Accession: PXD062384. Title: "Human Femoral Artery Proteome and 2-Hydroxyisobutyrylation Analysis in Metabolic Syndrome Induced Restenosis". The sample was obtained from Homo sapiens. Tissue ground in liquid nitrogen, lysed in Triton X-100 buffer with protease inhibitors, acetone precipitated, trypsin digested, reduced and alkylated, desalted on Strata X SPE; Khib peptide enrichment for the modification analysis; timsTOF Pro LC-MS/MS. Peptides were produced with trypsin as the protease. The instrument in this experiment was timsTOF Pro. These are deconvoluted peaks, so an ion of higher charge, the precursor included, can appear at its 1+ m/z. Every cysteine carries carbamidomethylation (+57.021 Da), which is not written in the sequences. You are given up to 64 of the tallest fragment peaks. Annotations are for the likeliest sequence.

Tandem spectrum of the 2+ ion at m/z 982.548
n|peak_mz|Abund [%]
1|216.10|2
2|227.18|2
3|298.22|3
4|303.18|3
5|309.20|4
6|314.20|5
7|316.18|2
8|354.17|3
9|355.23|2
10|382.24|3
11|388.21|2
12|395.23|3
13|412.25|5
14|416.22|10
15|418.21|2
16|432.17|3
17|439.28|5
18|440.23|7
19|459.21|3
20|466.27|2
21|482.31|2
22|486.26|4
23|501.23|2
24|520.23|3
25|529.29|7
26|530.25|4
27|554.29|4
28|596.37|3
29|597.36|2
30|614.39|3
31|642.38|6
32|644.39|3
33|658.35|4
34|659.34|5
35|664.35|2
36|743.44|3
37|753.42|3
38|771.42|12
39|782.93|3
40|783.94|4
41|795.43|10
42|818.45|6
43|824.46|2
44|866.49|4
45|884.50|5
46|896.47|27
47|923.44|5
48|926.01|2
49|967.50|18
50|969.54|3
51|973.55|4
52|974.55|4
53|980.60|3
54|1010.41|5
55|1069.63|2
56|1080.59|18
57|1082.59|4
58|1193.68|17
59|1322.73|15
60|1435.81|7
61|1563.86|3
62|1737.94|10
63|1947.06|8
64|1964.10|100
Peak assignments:
303.18,y3
440.23,y4
554.29,y5
795.43,y7
896.47,y8
967.50,y9
1080.59,y10
1193.68,y11
1322.73,y12
1435.81,y13
1563.86,y15
1737.94,y17
926.01,y18++
227.18,b2
314.20,b3
529.29,b6
642.38,b7
771.42,b8
884.50,b9
753.42,b8-H2O
866.49,b9-H2O
614.39,a7
973.55,parent-H2O++
1964.10,parent
216.10,int(SGA)
Potential peptides:
* ILSSGAIEILATQLNHAGR: near certain, 99%
Formula: C85H146N26O27
Matched intensity: 68%
Protein match: Hemicentin-1 (HMCN1, Q96RW7)
Protein positions: 3946-3964